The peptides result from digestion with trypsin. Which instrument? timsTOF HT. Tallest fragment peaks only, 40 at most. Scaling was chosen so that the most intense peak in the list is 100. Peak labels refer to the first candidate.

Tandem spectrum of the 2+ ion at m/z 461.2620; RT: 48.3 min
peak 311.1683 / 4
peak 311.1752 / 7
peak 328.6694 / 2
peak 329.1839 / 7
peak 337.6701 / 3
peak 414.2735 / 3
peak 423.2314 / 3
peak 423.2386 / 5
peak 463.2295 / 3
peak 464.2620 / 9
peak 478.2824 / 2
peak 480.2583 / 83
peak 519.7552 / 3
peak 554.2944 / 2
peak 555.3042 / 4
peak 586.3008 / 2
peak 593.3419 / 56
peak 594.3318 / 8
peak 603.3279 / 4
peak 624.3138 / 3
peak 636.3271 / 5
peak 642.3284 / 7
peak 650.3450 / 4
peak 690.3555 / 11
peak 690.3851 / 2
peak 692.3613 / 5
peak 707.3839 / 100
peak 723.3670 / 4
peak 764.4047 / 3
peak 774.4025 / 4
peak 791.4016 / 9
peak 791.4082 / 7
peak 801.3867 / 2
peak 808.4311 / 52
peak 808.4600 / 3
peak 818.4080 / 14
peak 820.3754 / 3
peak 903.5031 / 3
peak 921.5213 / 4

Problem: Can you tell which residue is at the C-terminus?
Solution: Arginine, written R.

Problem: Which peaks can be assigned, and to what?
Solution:
423.2386: y3
480.2583: y4
593.3419: y5
707.3839: y6
808.4311: y7
329.1839: b3
463.2295: y4-NH3
690.3555: y6-NH3
791.4016: y7-NH3
311.1683: b3-H2O
921.5213: precursor

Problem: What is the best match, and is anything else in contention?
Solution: LTNIGTFR
Estimated probability: 99%
Also possible: none found

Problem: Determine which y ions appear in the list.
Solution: y3, y4, y5, y6 and y7.

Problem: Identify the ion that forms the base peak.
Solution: The peak at m/z 707.3839 comes from y6, that is, the last 6 residues (NIGTFR), charge 1+.

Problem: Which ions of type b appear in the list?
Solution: b3.

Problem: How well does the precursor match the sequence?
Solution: Theoretical m/z = 461.2613, thus error = +1.6 ppm.